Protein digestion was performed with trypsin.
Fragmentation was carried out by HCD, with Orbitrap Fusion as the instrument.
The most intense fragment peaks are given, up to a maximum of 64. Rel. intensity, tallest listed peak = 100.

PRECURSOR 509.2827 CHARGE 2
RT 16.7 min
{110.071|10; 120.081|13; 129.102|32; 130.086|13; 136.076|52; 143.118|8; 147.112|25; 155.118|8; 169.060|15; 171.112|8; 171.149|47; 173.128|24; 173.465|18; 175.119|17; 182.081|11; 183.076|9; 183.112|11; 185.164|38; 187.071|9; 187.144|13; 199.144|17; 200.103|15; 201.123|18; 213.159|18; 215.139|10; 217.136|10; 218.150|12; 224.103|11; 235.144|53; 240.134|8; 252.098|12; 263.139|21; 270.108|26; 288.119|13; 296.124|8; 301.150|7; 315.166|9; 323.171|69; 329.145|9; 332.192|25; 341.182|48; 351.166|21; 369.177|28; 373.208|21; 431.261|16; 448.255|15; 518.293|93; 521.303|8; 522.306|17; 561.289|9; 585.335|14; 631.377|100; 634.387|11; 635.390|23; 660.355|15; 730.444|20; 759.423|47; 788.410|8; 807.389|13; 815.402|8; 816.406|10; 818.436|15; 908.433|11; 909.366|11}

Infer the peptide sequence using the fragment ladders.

In neutral form, the 2+ precursor at m/z 509.2827 has a mass of 1016.551 Da.

y series, read from the C-terminus, starting from water plus a proton (19.018):
y1 147.112: +128.094 = K
y2 218.150: +71.038 = A
y3 332.192: +114.042 = N
y4 431.261: +99.069 = V
y5 518.293: +87.032 = S
y6 631.377: +113.084 = L/I
y7 730.444: +99.067 = V
Remainder from the last y ion to MH+: 287.11 = a gap that fits T + W (order open)

Series: b; read from: N-terminus; start: a proton (1.007):
b? 187.071: +186.064 = a gap that fits W, or A + D, or E + G (order open)
b? 288.119: +101.048 = T

Together the steps give [186.064]TVLSVNAK, with each open stretch written as its mass. Any L could be I.

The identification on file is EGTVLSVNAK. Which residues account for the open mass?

EG accounts for the 186.064 gap (calc. 186.064).
The whole peptide comes to 1016.550 Da, against 1016.551 measured.

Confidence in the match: confident
Explained peaks: y_1 = 147.112, y_2 = 218.150, y_3 = 332.192, y_4 = 431.261, y_5 = 518.293, y_6 = 631.377, y_7 = 730.444, b_2 = 187.071, b_3 = 288.119, y_1-H2O = 129.102, y_1-NH3 = 130.086, y_2-NH3 = 201.123, y_3-NH3 = 315.166, b_2-H2O = 169.060, b_3-H2O = 270.108, b_4-H2O = 369.177, int. SVN = 301.150